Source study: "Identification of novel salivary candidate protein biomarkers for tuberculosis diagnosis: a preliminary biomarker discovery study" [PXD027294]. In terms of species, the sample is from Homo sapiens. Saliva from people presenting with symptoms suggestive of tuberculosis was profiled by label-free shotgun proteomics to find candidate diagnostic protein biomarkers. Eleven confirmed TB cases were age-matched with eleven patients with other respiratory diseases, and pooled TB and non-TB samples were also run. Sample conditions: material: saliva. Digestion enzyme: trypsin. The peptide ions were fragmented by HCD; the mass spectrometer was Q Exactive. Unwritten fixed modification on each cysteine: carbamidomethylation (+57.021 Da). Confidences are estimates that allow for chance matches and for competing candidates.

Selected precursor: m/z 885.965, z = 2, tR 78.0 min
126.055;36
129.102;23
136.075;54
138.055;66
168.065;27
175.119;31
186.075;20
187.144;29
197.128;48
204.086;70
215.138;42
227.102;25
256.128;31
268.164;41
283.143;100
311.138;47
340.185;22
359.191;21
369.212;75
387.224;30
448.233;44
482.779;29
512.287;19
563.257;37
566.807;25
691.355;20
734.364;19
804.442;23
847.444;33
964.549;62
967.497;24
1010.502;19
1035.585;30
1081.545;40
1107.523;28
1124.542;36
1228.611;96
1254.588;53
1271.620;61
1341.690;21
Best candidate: no confident match